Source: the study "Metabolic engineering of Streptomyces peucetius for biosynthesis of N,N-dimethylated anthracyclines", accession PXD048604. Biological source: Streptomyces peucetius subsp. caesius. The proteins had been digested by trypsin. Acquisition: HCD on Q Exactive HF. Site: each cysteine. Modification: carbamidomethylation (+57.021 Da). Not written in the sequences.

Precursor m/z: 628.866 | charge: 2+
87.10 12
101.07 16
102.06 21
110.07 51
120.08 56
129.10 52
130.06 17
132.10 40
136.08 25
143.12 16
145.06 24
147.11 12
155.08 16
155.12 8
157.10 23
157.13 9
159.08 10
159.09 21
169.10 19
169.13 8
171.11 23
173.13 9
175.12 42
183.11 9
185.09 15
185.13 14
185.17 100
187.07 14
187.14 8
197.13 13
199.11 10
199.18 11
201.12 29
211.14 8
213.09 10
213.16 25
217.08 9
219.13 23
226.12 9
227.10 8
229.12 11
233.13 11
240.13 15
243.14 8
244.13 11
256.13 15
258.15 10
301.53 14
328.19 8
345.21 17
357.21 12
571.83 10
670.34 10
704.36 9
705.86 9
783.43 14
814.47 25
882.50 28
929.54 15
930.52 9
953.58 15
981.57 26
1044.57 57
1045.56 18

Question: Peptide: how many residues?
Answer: 12 residues.

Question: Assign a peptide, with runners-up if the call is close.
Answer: VIDAVREVVGSL (high, 99%)

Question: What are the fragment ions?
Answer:
E immonium	102.06
y1+	132.10
a2+	185.17
y2-H2O+	201.12
b2+	213.16
y2+	219.13
int VGS-H2O	226.12
int VGS	244.13
y3-H2O+	258.15
b3+	328.19
y4-H2O+	357.21
b7+	783.43
b8+	882.50
y9+	929.54
a9+	953.58
b9+	981.57
y10+	1044.57